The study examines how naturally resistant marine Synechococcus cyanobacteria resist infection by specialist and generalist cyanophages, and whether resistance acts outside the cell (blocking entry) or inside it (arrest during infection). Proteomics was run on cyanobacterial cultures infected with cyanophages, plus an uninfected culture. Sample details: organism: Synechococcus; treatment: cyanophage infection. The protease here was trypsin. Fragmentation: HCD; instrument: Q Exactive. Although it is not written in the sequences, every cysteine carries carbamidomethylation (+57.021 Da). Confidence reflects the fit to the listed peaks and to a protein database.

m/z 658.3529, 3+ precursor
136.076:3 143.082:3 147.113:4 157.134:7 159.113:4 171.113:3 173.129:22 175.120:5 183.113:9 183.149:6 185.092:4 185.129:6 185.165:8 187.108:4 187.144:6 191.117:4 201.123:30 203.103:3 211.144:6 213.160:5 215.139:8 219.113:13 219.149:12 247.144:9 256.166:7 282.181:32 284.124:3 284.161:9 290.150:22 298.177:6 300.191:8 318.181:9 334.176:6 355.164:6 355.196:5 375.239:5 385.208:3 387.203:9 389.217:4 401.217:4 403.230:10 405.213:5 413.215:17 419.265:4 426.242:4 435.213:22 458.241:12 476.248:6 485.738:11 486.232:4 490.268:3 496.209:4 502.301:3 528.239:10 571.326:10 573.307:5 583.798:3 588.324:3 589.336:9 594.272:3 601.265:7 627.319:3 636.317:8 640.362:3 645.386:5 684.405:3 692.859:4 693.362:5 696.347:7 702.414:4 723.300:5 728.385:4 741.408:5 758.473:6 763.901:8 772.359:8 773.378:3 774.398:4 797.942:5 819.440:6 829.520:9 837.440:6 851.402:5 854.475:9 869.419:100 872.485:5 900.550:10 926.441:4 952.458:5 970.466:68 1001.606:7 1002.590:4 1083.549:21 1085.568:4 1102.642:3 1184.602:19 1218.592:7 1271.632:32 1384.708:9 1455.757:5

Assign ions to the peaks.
{"y7": 869.419, "y8": 970.466, "b3-H2O": 282.181, "y11": 1271.632, "b2": 201.123, "internal FAA": 290.150, "a2": 173.129, "y7++": 435.213, "y9": 1083.549, "y10": 1184.602, "y3": 413.215, "internal FA": 219.113, "internal VF-CO": 219.149, "y8++": 485.738, "b6-H2O": 571.326, "y4": 528.239, "b6": 589.336, "internal VF": 247.144, "internal VFA": 318.181, "b2-H2O": 183.113, "y12": 1384.708, "internal TI": 215.139, "y11++": 636.317, "y6": 772.359, "y14++": 763.901, "b3": 300.191, "internal AAL": 256.166, "internal AL-CO": 157.134, "internal PL-CO": 183.149, "internal AL": 185.129, "internal SVF": 334.176, "internal PL": 211.144, "internal TI-CO": 187.144, "y15++": 837.440, "b9-H2O": 872.485, "y7-H2O": 851.402, "internal SVFA": 405.213, "y12++ isotope": 693.362, "y13": 1455.757, "y8-H2O": 952.458, "internal FA-CO": 191.117, "y12++": 692.859, "internal VFAA": 389.217, "y1": 147.113, "internal SV": 187.108, "y13++": 728.385, "b7": 702.414, "internal SV-CO": 159.113, "y11-H2O++": 627.319, "b7-H2O": 684.405, "y10-H2O++": 583.798, "internal PLMDH": 594.272, "internal AA": 143.082}

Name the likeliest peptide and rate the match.
LSVFAALSTITPLMDHEK
Match confidence: 0.99
Also possible: -

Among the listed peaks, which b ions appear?
b2, b3, b6 and b7.

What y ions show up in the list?
y1, y3, y4, y6, y7, y8, y9, y10, y11, y12, y13, y14 and y15.

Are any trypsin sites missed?
It has none.